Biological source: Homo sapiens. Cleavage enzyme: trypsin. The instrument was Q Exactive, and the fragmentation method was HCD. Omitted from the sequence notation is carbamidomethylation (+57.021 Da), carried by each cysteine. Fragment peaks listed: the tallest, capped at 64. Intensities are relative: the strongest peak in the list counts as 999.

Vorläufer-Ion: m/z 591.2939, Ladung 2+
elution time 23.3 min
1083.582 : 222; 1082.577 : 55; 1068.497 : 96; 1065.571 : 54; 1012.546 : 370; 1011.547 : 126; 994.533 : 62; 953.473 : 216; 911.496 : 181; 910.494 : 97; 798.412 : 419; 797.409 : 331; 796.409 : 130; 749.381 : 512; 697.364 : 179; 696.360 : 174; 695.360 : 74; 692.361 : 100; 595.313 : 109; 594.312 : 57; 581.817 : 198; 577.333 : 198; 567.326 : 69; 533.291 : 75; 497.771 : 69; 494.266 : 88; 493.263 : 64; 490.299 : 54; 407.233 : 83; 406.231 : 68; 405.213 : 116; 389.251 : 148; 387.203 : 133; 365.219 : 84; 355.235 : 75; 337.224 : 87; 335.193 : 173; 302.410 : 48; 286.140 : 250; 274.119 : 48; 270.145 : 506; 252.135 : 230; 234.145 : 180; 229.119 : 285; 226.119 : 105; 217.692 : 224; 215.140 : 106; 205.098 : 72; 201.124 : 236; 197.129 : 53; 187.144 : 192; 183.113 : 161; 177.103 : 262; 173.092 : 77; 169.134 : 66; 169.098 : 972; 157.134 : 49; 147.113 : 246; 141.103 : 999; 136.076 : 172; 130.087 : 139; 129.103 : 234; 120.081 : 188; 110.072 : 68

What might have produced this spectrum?
  LDGFGDSTK(+114.04)K: 99%

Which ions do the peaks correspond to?
y6 at 749.38, b2 at 229.12, b3 at 286.14, y1 at 147.11, a2 at 201.12, y1-H2O at 129.10, y8 at 953.47, y4 at 577.33, imm. F at 120.08, y2 at 389.25, y1-NH3 at 130.09, y5 at 692.36, y9 at 1068.50, y3 at 490.30

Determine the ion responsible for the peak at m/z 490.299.
The m/z 490.299 peak is y3, meaning the last 3 residues (TKK), charge 1+.